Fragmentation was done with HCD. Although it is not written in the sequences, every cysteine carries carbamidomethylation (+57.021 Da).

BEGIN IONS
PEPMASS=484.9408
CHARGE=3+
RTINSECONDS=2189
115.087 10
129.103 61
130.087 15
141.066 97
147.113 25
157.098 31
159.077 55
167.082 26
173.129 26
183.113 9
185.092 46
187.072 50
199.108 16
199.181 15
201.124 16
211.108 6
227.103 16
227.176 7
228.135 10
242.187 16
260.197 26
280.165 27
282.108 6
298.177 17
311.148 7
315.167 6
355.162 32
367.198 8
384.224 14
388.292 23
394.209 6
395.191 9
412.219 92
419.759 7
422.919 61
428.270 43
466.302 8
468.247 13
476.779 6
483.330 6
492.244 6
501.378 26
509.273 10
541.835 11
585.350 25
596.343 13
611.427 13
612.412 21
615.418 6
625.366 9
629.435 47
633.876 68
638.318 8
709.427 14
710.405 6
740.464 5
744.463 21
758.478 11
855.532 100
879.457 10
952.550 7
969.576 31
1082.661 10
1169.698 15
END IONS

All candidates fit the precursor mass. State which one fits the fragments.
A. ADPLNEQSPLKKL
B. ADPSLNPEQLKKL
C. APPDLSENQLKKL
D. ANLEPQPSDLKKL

The answer is B. Matched b and y ions by option: 7 for A, 14 for B, 4 for C and 3 for D.

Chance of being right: 99%
Fragment assignments:
157.098: internal-PS-28
159.077: a2
167.082: internal-PS-18
173.129: internal-SL-28
183.113: internal-SL-18
185.092: internal-PS
187.072: b2
199.108: internal-PE-28
201.124: internal-SL
227.103: internal-PE
228.135: internal-LN
242.187: y2-18
260.197: y2
280.165: internal-PSL-18
298.177: internal-PSL
315.167: internal-SLN
355.162: internal-PEQ
388.292: y3
412.219: internal-PSLN
419.759: y7-17^2
422.919: y11^3
428.270: y7^2
468.247: internal-PEQL
476.779: y8-17^2
501.378: y4
509.273: internal-PSLNP
541.835: y9^2
585.350: y10^2
596.343: internal-PEQLK
612.412: y5-17
625.366: y11-17^2
629.435: y5
633.876: y11^2
638.318: internal-PSLNPE
740.464: y6-18
758.478: y6
855.532: y7
952.550: y8-17
969.576: y8
1082.661: y9
1169.698: y10